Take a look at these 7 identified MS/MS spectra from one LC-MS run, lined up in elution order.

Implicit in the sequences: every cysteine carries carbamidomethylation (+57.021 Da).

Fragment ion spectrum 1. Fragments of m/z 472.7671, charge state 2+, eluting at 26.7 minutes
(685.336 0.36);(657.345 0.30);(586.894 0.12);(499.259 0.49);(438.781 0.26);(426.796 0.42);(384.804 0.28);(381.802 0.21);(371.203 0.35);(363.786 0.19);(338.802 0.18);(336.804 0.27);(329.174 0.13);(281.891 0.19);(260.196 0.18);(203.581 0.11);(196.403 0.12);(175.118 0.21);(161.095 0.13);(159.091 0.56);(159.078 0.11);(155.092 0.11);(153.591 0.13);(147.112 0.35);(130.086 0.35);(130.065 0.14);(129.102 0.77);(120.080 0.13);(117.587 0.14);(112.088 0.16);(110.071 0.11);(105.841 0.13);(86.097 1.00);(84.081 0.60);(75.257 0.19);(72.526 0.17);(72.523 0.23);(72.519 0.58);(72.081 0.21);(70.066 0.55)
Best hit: RVDQWLK (fairly high)
Bonds covered: 4 of 6
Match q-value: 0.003
Annotation: 72.081: immonium V | 84.081: immonium K-NH3 | 86.097: immonium L/I | 112.088: immonium R-NH3 | 129.102: y(1)-H2O | 130.086: y(1)-NH3 | 147.112: y(1) | 159.091: immonium W | 260.196: y(2) | 371.203: b(3) | 499.259: b(4) | 657.345: a(5) | 685.336: b(5)

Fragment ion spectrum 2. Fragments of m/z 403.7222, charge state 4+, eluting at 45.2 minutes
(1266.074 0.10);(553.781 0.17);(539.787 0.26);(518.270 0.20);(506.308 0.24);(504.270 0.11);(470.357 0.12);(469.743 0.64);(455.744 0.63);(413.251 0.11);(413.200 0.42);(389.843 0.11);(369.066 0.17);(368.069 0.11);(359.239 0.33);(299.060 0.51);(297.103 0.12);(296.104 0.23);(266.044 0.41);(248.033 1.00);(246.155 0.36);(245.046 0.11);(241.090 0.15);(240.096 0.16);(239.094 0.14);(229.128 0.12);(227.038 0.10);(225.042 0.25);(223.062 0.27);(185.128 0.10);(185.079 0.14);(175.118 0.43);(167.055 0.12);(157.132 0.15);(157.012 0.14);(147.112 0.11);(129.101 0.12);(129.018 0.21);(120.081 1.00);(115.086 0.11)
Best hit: DRRPNEGLPAFIAR (high)
Bonds covered: 7 of 13
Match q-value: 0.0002
Annotation: 120.081: immonium F | 175.118: y(1) | 229.128: y(2)-NH3 | 246.155: y(2) | 359.239: y(3) | 413.200: b(7)++ | 469.743: b(8)++ | 506.308: y(4) | 518.270: b(9)++ | 553.781: b(10)++

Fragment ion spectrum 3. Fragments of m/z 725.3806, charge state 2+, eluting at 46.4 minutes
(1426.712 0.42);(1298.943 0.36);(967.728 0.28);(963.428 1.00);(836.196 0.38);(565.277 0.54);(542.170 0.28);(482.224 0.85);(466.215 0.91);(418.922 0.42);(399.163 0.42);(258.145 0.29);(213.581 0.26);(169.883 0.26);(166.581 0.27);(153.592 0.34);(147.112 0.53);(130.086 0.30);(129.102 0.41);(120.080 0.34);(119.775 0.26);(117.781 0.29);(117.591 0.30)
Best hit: RGHDVPWDVLQK (fairly high)
Bonds covered: 4 of 11
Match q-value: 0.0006
Annotation: 129.102: y(1)-H2O | 130.086: y(1)-NH3 | 147.112: y(1) | 258.145: y(2)-NH3 | 399.163: PWD internal | 466.215: b(4) | 482.224: b(8)++ | 565.277: b(5) | 963.428: b(8)

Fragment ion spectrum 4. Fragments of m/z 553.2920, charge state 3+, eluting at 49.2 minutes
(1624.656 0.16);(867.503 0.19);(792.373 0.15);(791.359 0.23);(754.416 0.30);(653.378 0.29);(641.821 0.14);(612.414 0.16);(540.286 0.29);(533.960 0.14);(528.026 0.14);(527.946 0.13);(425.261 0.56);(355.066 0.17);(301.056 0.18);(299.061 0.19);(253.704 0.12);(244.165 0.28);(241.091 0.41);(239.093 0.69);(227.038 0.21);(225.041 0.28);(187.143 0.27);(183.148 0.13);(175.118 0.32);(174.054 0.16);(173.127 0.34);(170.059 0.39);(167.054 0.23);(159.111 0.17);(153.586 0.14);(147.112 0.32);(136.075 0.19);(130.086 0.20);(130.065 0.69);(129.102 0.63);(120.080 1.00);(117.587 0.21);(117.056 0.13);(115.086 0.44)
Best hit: KSNQDAFLTLDHLR (fairly high)
Bonds covered: 6 of 13
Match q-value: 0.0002
Annotation: 120.080: immonium F | 175.118: y(1) | 425.261: y(3) | 540.286: y(4) | 653.378: y(5) | 754.416: y(6) | 791.359: b(7) | 867.503: y(7)

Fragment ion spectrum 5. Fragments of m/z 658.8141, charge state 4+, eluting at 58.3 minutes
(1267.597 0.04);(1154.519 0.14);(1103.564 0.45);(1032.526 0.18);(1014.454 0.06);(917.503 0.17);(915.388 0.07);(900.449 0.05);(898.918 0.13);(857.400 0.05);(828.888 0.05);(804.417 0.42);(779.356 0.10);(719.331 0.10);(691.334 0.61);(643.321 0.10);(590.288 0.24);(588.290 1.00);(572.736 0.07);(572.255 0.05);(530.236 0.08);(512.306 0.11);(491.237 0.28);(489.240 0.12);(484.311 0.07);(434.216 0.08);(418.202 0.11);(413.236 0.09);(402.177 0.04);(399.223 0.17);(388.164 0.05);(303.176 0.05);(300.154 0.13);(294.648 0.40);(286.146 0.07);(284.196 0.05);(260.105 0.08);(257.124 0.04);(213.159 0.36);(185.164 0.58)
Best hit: AAMQQLPAEHHVEDVGTVMPGMAGR (fairly high)
Bonds covered: 11 of 24
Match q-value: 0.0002
Annotation: 260.105: GMA internal | 294.648: y(6)++ | 303.176: y(3) | 388.164: MQQ internal | 402.177: b(4) | 434.216: y(4) | 491.237: y(5) | 530.236: b(5) | 572.255: PAEHH internal | 588.290: y(6) | 643.321: b(6) | 719.331: y(7) | 779.356: b(14)++ | 828.888: b(15)++ | 857.400: b(16)++ | 898.918: b(17)-H2O++
Further peaks fit a co-eluting peptide: LVADLITTAGADR [z=2] - 213.159: b(2) | 284.196: b(3) | 399.223: b(4) | 418.202: y(4) | 489.240: y(5) | 512.306: b(5) | 590.288: y(6) | 691.334: y(7) | 804.417: y(8) | 917.503: y(9) | 1032.526: y(10) | 1103.564: y(11)

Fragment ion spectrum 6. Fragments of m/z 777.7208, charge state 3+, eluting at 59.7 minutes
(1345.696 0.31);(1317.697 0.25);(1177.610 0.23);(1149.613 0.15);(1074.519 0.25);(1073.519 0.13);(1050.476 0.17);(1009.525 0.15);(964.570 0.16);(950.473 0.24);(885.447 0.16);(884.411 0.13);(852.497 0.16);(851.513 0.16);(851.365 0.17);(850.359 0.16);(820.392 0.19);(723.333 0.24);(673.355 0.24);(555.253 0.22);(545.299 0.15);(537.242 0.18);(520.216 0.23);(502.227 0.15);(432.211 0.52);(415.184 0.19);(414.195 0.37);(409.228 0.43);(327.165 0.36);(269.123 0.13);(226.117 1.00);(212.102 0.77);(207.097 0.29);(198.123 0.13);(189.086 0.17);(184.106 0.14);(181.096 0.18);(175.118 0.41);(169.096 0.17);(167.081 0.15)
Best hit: GPGGGTQPAPAPYRPPIGPMPQTS (fairly high)
Bonds covered: 7 of 23
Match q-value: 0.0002
Annotation: 184.106: a(3) | 189.086: y(2)-H2O | 207.097: y(2) | 212.102: b(3) | 269.123: b(4) | 327.165: TQP internal | 414.195: y(4)-H2O | 415.184: y(4)-NH3 | 432.211: y(4) | 537.242: b(7)-H2O | 555.253: b(7) | 723.333: b(9) | 820.392: b(10) | 950.473: b(20)++

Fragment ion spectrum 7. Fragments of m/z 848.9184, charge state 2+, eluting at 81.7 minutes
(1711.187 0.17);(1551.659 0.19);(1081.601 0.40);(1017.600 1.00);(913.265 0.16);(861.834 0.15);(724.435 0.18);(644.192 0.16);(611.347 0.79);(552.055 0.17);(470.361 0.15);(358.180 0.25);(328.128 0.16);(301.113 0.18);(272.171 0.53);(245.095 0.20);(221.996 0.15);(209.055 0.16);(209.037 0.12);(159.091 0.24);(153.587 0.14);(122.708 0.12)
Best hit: AGGDWEPM(+15.99)LLPIEPR (fairly high)
Bonds covered: 5 of 14
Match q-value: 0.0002
Annotation: 159.091: immonium W | 245.095: PM(+15.99) internal | 272.171: y(2) | 301.113: b(4) | 358.180: PM(+15.99)L internal | 611.347: y(5) | 724.435: y(6) | 1017.600: y(9)-CH4SO | 1081.601: y(9)

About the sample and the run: Biological source: Nitrospira moscoviensis. Sample conditions: run type: fraction series; strain: M-1; genome: NZ_CP011801.1; material: cells; medium: NOB mineral salts medium with nitrite; setting: membrane bioreactor, steady state; extract: soluble protein fraction, high pH reversed-phase fractionated; fraction: high pH fraction 5. For digestion, trypsin was used. Instrument used: Q Exactive.